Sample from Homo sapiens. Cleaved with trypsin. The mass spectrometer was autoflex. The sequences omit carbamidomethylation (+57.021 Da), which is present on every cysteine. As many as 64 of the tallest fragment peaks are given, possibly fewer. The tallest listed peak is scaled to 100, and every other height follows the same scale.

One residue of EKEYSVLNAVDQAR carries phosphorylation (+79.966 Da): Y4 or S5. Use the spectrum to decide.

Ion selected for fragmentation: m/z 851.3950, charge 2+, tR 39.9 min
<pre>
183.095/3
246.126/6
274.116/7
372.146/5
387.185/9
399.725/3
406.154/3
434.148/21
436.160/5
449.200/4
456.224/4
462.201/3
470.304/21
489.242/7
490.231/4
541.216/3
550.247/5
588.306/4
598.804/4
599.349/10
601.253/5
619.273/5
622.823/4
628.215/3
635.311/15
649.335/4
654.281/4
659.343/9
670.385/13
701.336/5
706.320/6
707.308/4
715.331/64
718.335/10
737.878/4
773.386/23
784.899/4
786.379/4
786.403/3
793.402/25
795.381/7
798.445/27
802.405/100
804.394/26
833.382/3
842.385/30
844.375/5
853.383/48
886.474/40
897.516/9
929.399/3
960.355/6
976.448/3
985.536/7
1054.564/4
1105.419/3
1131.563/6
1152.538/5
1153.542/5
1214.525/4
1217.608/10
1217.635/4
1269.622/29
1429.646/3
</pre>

S5, not Y4, is consistent with b4 at 550.247 and y10 at 1152.538. Result: site S5, EKEYS(ph)VLNAVDQAR.

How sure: almost certain
Peak identities: 802.405 is precursor-H3PO4^2+, 886.474 is y8, 842.385 is precursor-H2O^2+, 773.386 is y7, 718.335 is b6-H3PO4, 387.185 is b3, 659.343 is y6, 985.536 is y9, 489.242 is y4, 550.247 is b4, 1153.542 is y10 13C, 619.273 is b5-H3PO4, 1152.538 is y10, 1054.564 is y10-H3PO4, 737.878 is y13-H3PO4^2+, 588.306 is y5, 929.399 is b7
Apparently also in the isolation window: SWCPDCVQAEPVVR (2+), giving 274.116 is b2, 434.148 is b3, 470.304 is y4, 599.349 is y5, 670.385 is y6, 798.445 is y7, 897.516 is y8, 1269.622 is y11, 1429.646 is y12